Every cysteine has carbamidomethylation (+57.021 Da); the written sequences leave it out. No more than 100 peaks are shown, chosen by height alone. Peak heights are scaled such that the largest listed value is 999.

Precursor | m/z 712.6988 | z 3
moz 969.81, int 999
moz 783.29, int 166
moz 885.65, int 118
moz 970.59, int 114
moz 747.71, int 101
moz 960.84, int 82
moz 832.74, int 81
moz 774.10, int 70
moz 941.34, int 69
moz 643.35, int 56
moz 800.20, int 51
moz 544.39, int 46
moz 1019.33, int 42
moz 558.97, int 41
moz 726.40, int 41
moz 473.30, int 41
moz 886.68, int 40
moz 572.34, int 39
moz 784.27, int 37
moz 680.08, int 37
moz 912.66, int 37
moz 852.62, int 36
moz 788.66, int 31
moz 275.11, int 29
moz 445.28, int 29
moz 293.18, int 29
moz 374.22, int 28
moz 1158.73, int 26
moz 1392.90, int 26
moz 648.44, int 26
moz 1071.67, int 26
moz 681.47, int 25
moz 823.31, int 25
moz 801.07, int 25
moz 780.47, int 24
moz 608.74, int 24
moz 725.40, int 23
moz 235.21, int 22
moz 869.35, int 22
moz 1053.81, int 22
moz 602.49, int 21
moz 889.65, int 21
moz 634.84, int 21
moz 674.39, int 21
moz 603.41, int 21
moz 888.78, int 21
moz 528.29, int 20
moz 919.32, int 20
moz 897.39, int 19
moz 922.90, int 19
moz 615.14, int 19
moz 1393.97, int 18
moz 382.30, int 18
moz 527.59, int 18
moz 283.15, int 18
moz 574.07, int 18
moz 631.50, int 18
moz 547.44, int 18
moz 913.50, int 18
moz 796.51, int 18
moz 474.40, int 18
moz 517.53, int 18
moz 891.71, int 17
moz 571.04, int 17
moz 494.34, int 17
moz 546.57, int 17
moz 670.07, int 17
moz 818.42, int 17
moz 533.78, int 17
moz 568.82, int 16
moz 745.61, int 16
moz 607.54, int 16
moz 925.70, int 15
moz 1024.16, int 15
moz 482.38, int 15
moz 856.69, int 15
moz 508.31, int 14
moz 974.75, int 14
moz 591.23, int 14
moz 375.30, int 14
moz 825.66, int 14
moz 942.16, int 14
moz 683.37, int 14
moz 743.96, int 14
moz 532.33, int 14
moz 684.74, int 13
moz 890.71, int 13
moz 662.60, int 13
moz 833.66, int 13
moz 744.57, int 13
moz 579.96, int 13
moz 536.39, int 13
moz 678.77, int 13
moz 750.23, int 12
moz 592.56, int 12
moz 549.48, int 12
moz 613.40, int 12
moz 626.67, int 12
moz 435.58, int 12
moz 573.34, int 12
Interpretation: VVGGCVATPHSWPWQVSLR
Probability correct: 99%
Modified residues: only the fixed ones | Elemental formula: C97H146N28O25S | Monoisotopic mass: 2135.0735 Da | Mass error: +0.5 ppm | Intensity explained: 57% | Bonds covered: 12 of 18 | Neutral mass: 2135.075 Da | Order taken from the database: Q15-R19
Annotated peaks: a5 at 445.28, b5 at 473.30, a6 at 544.39, b6 at 572.34, b6 isotope at 573.34, y5 at 602.49, b7 at 643.35, y10++ at 648.44, b8-H2O at 726.40, y12++ at 747.71, y13-H2O++ at 774.10, y13++ at 783.29, y6 at 788.66, y14++ at 832.74, y7 at 885.65, y7 isotope at 886.68, y15++ at 912.66, y17-H2O++ or y17-NH3++ at 960.84, y17++ at 969.81, y8 at 1071.67, y9 at 1158.73, y11 at 1392.90, y11 isotope at 1393.97

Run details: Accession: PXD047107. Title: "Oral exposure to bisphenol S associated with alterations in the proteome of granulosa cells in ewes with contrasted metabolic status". Source organism: Ovis aries. Sample conditions: strain: Ile-de-France; material: granulosa cells from preovulatory follicles; fraction: gel band 1. Protein digestion was performed with trypsin. Recorded on LTQ Orbitrap Velos. The fragment scans are low resolution (about ±0.5 m/z).